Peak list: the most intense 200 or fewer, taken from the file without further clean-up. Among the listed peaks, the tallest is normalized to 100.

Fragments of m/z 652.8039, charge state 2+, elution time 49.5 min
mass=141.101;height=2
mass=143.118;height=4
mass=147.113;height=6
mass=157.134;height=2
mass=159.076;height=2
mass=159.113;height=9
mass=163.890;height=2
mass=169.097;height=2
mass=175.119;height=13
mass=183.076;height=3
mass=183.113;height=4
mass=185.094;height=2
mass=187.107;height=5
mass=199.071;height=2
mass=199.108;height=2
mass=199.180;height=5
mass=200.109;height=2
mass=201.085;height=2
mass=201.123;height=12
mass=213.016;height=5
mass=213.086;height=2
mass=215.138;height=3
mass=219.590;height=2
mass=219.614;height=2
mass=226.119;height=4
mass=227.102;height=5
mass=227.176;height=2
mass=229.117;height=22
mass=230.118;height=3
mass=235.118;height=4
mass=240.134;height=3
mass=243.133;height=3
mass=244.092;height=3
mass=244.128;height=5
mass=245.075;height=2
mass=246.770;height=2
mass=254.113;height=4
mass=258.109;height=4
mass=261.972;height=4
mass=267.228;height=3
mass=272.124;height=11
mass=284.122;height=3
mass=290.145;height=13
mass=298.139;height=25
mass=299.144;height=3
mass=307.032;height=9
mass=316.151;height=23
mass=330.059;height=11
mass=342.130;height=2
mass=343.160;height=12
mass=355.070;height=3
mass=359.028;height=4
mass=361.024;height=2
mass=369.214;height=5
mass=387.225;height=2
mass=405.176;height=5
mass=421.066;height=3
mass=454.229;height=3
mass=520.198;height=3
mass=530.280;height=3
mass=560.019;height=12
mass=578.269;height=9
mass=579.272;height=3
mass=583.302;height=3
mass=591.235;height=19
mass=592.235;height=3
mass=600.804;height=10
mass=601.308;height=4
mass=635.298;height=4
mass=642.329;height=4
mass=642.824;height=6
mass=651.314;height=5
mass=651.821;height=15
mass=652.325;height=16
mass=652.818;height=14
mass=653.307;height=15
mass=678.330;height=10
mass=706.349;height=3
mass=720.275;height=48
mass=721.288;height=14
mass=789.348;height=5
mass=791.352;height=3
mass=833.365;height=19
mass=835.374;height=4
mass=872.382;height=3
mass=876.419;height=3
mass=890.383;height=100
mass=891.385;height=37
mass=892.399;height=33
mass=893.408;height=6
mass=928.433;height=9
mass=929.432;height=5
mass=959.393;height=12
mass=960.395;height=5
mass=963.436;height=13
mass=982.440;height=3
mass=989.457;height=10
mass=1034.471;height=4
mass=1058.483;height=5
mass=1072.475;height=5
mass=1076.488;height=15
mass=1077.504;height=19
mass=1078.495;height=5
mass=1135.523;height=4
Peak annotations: 890.383: y8, 720.275: y6, 891.385: y8+i, 298.139: b3-H2O, 316.151: b3, 229.117: b2, 833.365: y7, 591.235: y5, 1076.488: y10, 175.119: y1, 290.145: y2, 201.123: a2, 989.457: y9, 159.113: internal SV-CO, 187.107: internal SV, 405.176: y3, 244.128: internal SVG, 1058.483: y10-H2O, 226.119: internal SVG-H2O, 592.235: y5+i, 520.198: y4, 454.229: b5-H2O, 299.144: b3-H2O+i, 872.382: y8-H2O, 215.138: internal IE-CO, 183.076: internal EA-H2O, 243.133: internal IE, 230.118: b2+i, 169.097: internal SV-H2O, 201.085: internal EA
Suggested sequence: LDSVGIEADDDR (confidence 99%)
Error: +3.1 ppm; Cleavages seen: 10 of 11; Protein: Large ribosomal subunit protein P2 (RPLP2, P05387); Taxon: Homo sapiens; Measured neutral mass: 1303.593 Da; Stretches of unproven order: L1-D2

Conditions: Species sampled: Homo sapiens. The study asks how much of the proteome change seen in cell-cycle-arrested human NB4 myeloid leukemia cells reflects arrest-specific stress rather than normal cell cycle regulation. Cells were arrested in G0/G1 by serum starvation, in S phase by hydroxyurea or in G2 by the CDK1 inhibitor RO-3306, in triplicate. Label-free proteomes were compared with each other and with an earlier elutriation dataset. Experimental condition: strain: NB4; material: cells; medium: RPMI-1640; method: label-free nanoLC-MS/MS, Q Exactive, Top10 HCD. Frag. method: HCD.